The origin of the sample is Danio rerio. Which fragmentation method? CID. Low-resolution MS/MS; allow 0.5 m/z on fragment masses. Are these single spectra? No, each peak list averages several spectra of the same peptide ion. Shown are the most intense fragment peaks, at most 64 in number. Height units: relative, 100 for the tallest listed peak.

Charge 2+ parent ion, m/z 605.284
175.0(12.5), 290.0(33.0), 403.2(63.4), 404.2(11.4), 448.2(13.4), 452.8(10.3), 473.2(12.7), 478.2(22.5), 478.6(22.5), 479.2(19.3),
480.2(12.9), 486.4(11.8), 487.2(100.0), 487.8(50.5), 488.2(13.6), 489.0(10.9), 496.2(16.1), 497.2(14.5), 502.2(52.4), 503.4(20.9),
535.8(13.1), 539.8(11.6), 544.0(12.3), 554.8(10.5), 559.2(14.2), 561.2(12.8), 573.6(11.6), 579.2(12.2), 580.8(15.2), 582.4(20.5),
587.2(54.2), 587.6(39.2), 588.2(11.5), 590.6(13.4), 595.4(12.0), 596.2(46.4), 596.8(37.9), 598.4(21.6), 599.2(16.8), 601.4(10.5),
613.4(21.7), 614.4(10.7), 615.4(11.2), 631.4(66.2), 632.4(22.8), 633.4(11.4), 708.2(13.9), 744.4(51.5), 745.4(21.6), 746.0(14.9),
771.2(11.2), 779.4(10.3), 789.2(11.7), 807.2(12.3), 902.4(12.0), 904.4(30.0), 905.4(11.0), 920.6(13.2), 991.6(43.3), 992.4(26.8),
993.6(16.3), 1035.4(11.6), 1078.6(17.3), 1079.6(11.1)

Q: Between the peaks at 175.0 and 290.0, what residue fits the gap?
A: gap=115.0; residue=aspartate (D); residue mass=115.0

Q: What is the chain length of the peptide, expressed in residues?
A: Its length is 10 residues.

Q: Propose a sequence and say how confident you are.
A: MSSC[Carbamidomethyl]LEVLDR (prob. 0.99)

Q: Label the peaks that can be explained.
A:
175.0	y1
290.0	y2
403.2	y3
502.2	y4
631.4	y5
744.4	y6
904.4	y7
452.8	y7 2+
991.6	y8
496.2	y8 2+
1078.6	y9
539.8	y9 2+
579.2	b5
708.2	b6
807.2	b7
1035.4	b9
448.2	b4-H2O
561.2	b5-H2O
902.4	b8-H2O
596.2	parent-H2O 2+
404.2	y3 isotope
503.4	y4 isotope
632.4	y5 isotope
745.4	y6 isotope
905.4	y7 isotope
992.4	y8 isotope
1079.6	y9 isotope